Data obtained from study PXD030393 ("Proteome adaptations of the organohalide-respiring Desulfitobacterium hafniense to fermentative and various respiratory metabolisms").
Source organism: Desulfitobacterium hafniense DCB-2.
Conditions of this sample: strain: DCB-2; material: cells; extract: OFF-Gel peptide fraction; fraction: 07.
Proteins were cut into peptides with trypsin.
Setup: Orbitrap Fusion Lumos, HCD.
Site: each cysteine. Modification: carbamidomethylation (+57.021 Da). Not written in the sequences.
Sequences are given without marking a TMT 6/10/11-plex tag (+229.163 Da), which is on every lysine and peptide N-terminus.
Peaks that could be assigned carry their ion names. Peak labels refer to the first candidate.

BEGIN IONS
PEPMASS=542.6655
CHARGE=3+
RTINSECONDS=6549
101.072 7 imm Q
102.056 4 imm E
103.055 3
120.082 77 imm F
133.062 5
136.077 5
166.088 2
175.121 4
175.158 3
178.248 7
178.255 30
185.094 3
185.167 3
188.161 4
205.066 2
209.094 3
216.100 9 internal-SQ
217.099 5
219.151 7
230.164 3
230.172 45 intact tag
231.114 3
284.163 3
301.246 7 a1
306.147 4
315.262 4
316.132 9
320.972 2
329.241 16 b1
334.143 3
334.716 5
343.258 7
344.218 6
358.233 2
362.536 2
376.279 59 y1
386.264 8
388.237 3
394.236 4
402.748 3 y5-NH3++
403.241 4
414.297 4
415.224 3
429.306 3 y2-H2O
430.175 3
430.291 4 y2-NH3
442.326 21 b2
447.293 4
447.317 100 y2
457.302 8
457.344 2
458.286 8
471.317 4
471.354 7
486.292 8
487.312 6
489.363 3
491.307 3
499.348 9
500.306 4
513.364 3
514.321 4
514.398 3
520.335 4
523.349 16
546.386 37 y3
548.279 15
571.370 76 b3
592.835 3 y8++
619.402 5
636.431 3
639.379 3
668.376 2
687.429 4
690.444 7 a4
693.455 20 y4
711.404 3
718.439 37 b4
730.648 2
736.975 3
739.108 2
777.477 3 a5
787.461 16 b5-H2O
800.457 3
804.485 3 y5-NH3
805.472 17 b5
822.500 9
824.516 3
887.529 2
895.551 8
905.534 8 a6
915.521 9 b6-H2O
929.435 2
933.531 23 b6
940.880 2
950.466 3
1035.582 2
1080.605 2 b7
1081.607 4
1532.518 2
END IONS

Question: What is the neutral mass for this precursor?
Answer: (m/z − 1.00728) × 3 = 1624.975 Da.

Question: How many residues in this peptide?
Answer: 10 residues.

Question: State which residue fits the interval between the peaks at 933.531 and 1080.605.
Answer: The gap amounts to 147.074; the matching residue is phenylalanine (F) at residue mass 147.068.

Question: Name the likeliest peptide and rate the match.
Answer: VLEFSQFVAK
Confidence: near certain

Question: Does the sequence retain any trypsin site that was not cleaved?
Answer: None present.

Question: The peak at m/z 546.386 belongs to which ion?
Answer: m/z: 546.386 | Ion: y3 | Description: the last 3 residues (VAK), charge 1+